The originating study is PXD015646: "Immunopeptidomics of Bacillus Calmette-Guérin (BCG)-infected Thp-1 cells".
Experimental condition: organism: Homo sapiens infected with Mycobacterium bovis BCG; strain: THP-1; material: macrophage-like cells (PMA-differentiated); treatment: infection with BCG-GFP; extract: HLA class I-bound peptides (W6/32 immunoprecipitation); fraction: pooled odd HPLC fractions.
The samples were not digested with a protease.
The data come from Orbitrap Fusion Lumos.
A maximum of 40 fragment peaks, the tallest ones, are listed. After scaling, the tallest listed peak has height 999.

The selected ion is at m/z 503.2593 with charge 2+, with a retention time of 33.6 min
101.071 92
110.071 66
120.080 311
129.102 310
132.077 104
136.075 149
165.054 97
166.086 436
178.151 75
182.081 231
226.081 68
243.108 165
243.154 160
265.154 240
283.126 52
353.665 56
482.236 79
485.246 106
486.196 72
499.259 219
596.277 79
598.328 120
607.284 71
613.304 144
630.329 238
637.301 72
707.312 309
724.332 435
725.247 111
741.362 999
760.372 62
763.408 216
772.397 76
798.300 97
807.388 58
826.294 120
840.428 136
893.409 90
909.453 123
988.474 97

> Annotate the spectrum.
[(166.086, "y1"), (265.154, "y2"), (763.408, "y7"), (243.108, "b2"), (485.246, "b4"), (613.304, "b6"), (741.362, "b7"), (840.428, "b8"), (226.081, "b2-NH3"), (596.277, "b6-NH3"), (724.332, "b7-NH3"), (101.071, "immonium Q"), (120.080, "immonium F")]

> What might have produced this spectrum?
NQKNAGQVF - 0.99

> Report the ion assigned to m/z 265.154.
m/z 265.154 = y2; the last 2 residues (VF), charge 1+.

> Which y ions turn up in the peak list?
y1, y2 and y7.

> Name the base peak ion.
m/z 741.362 is labelled b7, which refers to the first 7 residues (NQKNAGQ), charge 1+.